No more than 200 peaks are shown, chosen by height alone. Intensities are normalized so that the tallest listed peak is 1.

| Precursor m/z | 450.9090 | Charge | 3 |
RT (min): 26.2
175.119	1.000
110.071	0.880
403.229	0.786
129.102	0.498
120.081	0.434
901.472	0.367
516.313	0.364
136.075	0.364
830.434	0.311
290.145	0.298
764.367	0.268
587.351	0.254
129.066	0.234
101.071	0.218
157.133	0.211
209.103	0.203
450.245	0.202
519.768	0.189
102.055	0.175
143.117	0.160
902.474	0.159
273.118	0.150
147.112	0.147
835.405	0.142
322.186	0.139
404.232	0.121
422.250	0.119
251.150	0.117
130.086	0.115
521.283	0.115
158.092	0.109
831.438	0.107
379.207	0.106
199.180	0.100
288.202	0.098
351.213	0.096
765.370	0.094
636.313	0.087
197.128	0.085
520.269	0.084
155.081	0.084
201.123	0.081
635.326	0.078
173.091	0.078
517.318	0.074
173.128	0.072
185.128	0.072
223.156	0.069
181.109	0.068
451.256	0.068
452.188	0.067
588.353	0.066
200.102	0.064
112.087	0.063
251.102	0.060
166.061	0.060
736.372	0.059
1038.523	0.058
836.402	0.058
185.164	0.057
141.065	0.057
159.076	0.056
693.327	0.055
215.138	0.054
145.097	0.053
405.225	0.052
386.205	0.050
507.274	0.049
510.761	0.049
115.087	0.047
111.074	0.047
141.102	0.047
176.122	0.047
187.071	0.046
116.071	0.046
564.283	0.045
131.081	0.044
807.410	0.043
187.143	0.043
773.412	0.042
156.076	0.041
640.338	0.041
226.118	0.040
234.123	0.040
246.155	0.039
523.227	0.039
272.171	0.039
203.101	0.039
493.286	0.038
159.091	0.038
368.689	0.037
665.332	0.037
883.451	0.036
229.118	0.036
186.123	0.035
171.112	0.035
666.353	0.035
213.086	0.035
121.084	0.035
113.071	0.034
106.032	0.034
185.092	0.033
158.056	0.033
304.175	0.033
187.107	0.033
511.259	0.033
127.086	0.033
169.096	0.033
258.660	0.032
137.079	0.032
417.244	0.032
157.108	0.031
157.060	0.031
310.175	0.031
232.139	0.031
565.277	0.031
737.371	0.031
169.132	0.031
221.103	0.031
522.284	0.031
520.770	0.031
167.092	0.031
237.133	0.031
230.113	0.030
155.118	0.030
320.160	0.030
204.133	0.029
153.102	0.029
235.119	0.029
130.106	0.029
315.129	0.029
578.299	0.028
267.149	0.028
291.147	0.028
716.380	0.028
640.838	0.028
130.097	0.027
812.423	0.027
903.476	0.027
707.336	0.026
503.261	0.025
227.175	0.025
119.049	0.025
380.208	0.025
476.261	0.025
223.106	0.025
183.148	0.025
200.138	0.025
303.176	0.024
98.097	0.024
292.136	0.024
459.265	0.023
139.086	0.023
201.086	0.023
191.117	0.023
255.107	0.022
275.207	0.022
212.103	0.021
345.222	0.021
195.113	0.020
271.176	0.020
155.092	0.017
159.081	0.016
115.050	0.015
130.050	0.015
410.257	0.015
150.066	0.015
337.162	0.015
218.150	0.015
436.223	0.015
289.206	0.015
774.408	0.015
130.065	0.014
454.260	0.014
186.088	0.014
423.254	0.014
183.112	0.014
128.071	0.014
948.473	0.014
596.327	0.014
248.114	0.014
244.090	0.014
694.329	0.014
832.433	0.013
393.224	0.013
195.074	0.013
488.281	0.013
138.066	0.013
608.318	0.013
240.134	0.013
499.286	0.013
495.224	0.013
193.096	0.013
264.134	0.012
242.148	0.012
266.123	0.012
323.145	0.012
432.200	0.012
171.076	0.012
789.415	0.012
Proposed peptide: AGALHAGGEALIDR
Reliability: 99%
Precursor mass error: +0.0 ppm
Explained intensity: 61%
Cleavages seen: 13 of 13
Neutral mass: 1349.705 Da
Annotation: 101.071: a2 | 102.055: imm. E | 110.071: imm. H | 111.074: imm. H+i | 112.087: imm. R-NH3 | 115.050: internal GG | 129.066: b2 | 157.108: y1-H2O | 157.133: internal AL-CO | 158.092: y1-NH3 | 159.076: internal GE-CO | 173.091: internal EA-CO | 175.119: y1 | 176.122: y1+i | 181.109: internal HA-CO | 185.128: internal AL | 186.088: internal AGG | 187.071: internal GE | 199.180: internal LI-CO | 200.102: b3 | 201.086: internal EA | 201.123: internal ID-CO | 209.103: internal HA | 223.156: internal LH-CO | 227.175: internal LI | 229.118: internal ID | 242.148: internal GAL | 244.090: internal GGE | 251.150: internal LH | 258.660: y4(2+) | 266.123: internal HAG | 273.118: y2-NH3 | 290.145: y2 | 291.147: y2+i | 315.129: internal AGGE | 322.186: internal ALH | 323.145: internal HAGG | 379.207: internal GALH | 380.208: internal GALH+i | 386.205: y3-NH3 | 393.224: internal ALHA | 403.229: y3 | 404.232: y3+i | 493.286: a6 | 499.286: y4-NH3 | 510.761: y10-H2O(2+) | 511.259: y10-H2O(2+)+i | 516.313: y4 | 517.318: y4+i | 519.768: y10(2+) | 520.269: y10(2+)+i | 520.770: y10(2+)+2i | 521.283: b6 | 522.284: b6+i | 578.299: b7 | 587.351: y5 | 588.353: y5+i | 635.326: b8 | 640.338: y13(2+) | 640.838: y13(2+)+i | 736.372: a9 | 737.371: a9+i | 764.367: b9 | 765.370: b9+i | 773.412: y7 | 807.410: a10 | 812.423: y8-H2O | 830.434: y8 | 831.438: y8+i | 835.405: b10 | 836.402: b10+i | 901.472: y9 | 902.474: y9+i | 903.476: y9+2i | 1038.523: y10

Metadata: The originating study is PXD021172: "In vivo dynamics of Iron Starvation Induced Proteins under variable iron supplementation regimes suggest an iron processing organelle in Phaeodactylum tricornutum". The sample derives from Phaeodactylum tricornutum. Protein digestion was performed with trypsin. The measurements were made on Q Exactive Plus.